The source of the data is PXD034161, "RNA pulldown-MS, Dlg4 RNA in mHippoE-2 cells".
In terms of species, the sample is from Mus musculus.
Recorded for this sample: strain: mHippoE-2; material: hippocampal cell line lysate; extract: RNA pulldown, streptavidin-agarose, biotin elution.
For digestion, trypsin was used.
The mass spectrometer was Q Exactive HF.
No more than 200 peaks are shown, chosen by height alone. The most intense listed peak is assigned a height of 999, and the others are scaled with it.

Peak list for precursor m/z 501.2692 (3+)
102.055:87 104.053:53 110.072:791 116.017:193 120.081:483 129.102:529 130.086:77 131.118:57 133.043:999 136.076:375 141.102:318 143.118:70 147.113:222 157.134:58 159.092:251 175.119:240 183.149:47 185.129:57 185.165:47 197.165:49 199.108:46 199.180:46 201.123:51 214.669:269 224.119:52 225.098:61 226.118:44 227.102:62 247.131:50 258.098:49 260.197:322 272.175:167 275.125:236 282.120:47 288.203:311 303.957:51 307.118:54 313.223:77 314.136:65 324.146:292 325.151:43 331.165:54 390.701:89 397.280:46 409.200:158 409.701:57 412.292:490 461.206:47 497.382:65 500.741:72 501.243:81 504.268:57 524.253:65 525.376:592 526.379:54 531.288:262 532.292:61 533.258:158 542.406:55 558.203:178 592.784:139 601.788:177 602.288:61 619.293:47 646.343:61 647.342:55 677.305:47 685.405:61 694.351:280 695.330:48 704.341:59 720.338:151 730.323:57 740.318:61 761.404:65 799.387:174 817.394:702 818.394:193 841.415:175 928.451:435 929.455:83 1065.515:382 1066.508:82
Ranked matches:
1) KAIVIC[Carbamidomethyl]PTDEDLK | 0.99
Modifications: carbamidomethylation on C6 | Formula: C65H112N16O22S | Precursor mass error: -0.0 ppm | Protein: Heterogeneous nuclear ribonucleoprotein U-like protein 1 (Hnrnpul1, Q8VDM6) | Protein positions: 528-540 | Organism: Mus musculus
Peak labels: 133.043 imm(C(cam)) | 817.394 y(7)+ | 525.376 b(5)+ | 129.102 y(1)-H2O+ | 412.292 b(4)+ | 260.197 y(2)+ | 147.113 y(1)+ | 818.394 y(7)+ iso1 | 558.203 PTDED internal | 799.387 y(7)-H2O+ | 409.200 y(7)++ | 720.338 y(6)+ | 102.055 imm(E) | 130.086 y(1)-NH3+ | 313.223 b(3)+ | 497.382 a(5)+ | 314.136 PTD internal | 685.405 b(6)+ | 409.701 y(7)++ iso1 | 504.268 y(4)+ | 526.379 b(5)+ iso1 | 619.293 y(5)+ | 397.280 AIVI internal
Probable co-eluting peptide: IWHHSFYNELR, 3+, precursor 501.25. Ions: 175.119 y(1)+ | 288.203 y(2)+ | 531.288 y(4)+ | 694.351 y(5)+ | 841.415 y(6)+ | 928.451 y(7)+ | 1065.515 y(8)+